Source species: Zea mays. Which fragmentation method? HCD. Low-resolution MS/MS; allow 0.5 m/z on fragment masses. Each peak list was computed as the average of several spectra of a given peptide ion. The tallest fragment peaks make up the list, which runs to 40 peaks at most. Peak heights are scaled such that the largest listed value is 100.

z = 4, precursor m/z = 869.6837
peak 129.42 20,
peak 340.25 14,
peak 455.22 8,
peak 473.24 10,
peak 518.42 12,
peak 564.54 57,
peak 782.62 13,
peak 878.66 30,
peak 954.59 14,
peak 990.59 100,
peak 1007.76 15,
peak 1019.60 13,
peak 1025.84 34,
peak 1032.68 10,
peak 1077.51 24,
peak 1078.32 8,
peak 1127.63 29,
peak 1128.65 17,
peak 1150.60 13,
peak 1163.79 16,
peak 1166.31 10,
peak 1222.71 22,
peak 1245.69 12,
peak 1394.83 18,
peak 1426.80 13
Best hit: EVEDPTTHQLLYHSATTSAGPLHGVALNEPYK (90%)
Chemical formula: C154H235N41O51 | Monoisotopic mass: 3474.7056 Da | Share of listed intensity explained: 73% | Bond coverage: 7 of 31
Fragment matches:
mz,ion
990.59,y9
564.54,y10++
1025.84,y20++
1127.63,y10
1222.71,y11-H2O
1394.83,y13
1128.65,y10 isotope
1163.79,y22++
340.25,b3-H2O
782.62,b13++
1150.60,b10
1426.80,b12
1245.69,b11-H2O
1166.31,b22-H2O++
473.24,b4
1032.68,b19-H2O++